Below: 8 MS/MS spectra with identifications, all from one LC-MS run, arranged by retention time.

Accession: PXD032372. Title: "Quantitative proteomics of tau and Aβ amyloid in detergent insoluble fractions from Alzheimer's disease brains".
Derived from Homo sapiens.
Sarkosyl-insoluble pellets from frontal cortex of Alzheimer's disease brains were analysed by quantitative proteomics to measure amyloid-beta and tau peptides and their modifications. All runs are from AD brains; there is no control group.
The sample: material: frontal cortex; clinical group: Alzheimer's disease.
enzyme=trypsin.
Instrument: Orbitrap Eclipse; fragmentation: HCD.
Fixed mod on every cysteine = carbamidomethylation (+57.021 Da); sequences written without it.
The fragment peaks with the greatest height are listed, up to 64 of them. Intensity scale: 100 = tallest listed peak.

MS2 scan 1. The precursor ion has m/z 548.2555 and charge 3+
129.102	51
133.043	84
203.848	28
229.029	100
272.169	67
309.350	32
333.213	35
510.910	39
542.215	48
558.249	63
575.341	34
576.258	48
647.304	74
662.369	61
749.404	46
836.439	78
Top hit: KSSDASACSSSEISVK, fairly high
Organism: Homo sapiens
Fragment assignments: y3 at 333.213, y5 at 575.341, y6 at 662.369, y7 at 749.404, y8 at 836.439, b6 at 576.258, b7 at 647.304, y1-H2O at 129.102, b6-H2O at 558.249, imm. C(cam) at 133.043

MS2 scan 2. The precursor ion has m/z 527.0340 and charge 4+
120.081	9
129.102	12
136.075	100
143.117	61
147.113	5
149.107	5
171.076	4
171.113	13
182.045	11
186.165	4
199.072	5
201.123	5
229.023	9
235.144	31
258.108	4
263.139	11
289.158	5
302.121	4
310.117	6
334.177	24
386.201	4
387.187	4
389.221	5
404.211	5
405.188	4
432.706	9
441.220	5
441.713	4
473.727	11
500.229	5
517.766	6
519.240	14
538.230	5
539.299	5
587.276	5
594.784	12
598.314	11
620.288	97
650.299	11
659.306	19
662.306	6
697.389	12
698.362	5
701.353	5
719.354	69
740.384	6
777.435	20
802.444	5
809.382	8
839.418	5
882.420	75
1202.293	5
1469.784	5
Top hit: KAAPTEVLSMTAQPGPGHGKK, fairly high
Organism: Homo sapiens
Fragment assignments: y1 at 147.113, y8 at 777.435, y8++ at 389.221, y11++ at 539.299, b5++ at 235.144, b6 at 598.314, b7 at 697.389, y1-H2O at 129.102

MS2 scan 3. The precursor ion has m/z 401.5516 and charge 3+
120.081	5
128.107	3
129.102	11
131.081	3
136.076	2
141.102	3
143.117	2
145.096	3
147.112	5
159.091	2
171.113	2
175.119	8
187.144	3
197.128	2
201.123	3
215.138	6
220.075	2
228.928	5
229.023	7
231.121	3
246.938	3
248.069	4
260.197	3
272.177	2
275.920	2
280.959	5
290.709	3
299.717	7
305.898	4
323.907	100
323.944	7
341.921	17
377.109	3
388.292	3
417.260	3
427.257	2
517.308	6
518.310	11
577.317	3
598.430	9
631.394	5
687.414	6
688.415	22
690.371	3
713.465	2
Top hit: SCEIDPIKLK, fairly high
Organism: Homo sapiens
Fragment assignments: y1 at 147.112, y2 at 260.197, y3 at 388.292, y5 at 598.430, y5++ at 299.717, y6 at 713.465, b2 at 248.069, b3 at 377.109, y1-H2O at 129.102, a2 at 220.075

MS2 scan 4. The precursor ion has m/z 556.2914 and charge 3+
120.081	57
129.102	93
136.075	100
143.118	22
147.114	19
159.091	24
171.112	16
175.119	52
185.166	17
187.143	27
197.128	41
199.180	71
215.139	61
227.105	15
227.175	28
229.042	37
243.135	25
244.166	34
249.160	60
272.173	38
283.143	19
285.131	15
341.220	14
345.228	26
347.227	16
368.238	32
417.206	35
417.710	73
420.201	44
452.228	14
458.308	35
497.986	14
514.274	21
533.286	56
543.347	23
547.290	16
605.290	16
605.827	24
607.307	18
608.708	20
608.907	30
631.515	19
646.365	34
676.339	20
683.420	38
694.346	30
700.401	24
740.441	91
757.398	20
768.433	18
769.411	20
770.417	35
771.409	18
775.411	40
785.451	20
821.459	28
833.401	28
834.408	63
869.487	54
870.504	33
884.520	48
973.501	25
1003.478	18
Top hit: EKGHLEPTELLMNR, high
Organism: Homo sapiens
Fragment assignments: y1 at 175.119, y3 at 420.201, y4 at 533.286, y5 at 646.365, y6 at 775.411, y8 at 973.501, y13++ at 769.411, b4 at 452.228, b6 at 694.346, y6-H2O at 757.398, b5-H2O at 547.290, b6-H2O at 676.339, b9-H2O at 1003.478

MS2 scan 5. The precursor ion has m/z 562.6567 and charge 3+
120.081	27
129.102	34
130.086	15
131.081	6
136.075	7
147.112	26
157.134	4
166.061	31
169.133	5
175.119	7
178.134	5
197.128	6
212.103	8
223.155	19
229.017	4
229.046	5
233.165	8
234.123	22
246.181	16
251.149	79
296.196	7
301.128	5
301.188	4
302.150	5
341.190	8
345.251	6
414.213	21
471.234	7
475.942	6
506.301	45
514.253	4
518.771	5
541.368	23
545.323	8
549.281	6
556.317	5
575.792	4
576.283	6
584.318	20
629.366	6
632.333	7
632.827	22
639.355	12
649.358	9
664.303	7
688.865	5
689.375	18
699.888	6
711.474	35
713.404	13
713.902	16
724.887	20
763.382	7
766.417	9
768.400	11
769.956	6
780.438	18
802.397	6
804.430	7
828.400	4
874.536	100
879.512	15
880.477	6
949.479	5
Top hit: FLKEEPQRLDGLLK, fairly high
Organism: Homo sapiens
Fragment assignments: y1 at 147.112, y5 at 545.323, y11++ at 649.358, y12++ at 713.404, y12+++ at 475.942, y13++ at 769.956, b12++ at 713.902, y1-H2O at 129.102, y1-NH3 at 130.086, a2 at 233.165, imm. F at 120.081
Probable co-eluting peptide: LHYGLPVVVK, 2+, precursor 562.84. Ions: y2 at 246.181, b2 at 251.149, y3 at 345.251, b3 at 414.213, b4 at 471.234, y5 at 541.368, b5 at 584.318, y7 at 711.474, b7 at 780.438, y8 at 874.536, b8 at 879.512

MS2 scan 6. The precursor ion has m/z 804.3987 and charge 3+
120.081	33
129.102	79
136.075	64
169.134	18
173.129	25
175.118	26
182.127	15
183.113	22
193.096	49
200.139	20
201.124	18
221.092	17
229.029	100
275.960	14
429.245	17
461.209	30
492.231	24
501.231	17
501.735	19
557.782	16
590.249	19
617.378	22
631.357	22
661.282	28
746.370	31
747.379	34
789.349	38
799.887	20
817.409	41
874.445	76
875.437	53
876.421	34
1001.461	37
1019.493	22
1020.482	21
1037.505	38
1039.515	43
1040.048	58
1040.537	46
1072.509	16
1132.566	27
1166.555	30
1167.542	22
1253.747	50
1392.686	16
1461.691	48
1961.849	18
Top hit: KNQM(ox)DIATTLLEYGADANAVTR, fairly high
Organism: Homo sapiens
Fragment assignments: y1 at 175.118, y6 at 631.357, y7 at 746.370, y8 at 817.409, y9 at 874.445, y10 at 1037.505, y11 at 1166.555, y13 at 1392.686, y14++ at 747.379, b9 at 1019.493, b10 at 1132.566, y4-NH3 at 429.245, y10-NH3 at 1020.482, b9-H2O at 1001.461, b9-H2O++ at 501.231, b9-NH3++ at 501.735, b10-H2O++ at 557.782, imm. Y at 136.075

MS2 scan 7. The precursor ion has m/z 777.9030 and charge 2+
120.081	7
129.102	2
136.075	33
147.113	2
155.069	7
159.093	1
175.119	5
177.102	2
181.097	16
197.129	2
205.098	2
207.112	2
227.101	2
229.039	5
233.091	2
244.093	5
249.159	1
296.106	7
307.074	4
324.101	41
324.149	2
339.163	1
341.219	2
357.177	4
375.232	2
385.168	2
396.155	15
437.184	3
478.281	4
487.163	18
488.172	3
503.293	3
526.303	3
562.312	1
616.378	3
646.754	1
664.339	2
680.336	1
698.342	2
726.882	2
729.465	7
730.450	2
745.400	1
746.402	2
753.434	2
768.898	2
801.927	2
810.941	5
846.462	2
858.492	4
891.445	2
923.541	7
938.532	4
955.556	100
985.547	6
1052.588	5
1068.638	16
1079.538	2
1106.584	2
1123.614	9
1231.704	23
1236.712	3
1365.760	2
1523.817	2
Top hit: YCYLPELLQTVR, high
Organism: Homo sapiens
Fragment assignments: y1 at 175.119, y3 at 375.232, y4 at 503.293, y5 at 616.378, y6 at 729.465, y8 at 955.556, y8++ at 478.281, y9 at 1068.638, y10 at 1231.704, b2 at 324.101, b3 at 487.163, y8-NH3 at 938.532, y9-NH3++ at 526.303, a2 at 296.106, precursor-H2O++ at 768.898, internal-PE at 227.101, internal-CYL at 437.184, imm. Y at 136.075
Probable co-eluting peptide: QDLLTAAPASEIAEGLNLHTIR, 3+, precursor 778.42. Ions: b2 at 244.093, b3 at 357.177, y6 at 753.434, y8 at 923.541, y9 at 1052.588, y10 at 1123.614, y11 at 1236.712, y14 at 1523.817

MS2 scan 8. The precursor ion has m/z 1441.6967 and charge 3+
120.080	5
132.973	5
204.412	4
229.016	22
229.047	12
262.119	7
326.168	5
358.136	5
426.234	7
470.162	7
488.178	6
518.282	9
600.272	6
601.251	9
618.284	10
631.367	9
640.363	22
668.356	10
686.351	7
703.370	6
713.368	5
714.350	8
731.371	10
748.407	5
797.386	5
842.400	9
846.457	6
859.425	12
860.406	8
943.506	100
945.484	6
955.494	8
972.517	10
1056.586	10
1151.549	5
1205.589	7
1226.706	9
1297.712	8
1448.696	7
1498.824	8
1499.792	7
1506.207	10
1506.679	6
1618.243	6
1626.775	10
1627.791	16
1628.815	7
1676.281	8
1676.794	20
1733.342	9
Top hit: FNAGDLLQIVNQDDANWWQACHVEGGSAGLIPSQLLEEK, fairly high
Organism: Homo sapiens
Fragment assignments: y4 at 518.282, y5 at 631.367, y7 at 846.457, y8 at 943.506, y9 at 1056.586, y11 at 1226.706, y12 at 1297.712, y15 at 1498.824, y29++ at 1626.775, y30++ at 1676.281, b2 at 262.119, b6 at 618.284, b7 at 731.371, b8 at 859.425, b9 at 972.517, y12-H2O++ at 640.363, y29-NH3++ at 1618.243, b5-NH3 at 488.178, b6-H2O at 600.272, b6-NH3 at 601.251, b7-H2O at 713.368, b7-NH3 at 714.350, b8-NH3 at 842.400, b9-NH3 at 955.494, internal-NQD at 358.136, internal-IPSQ at 426.234, imm. F at 120.080, y30++ 13C at 1676.794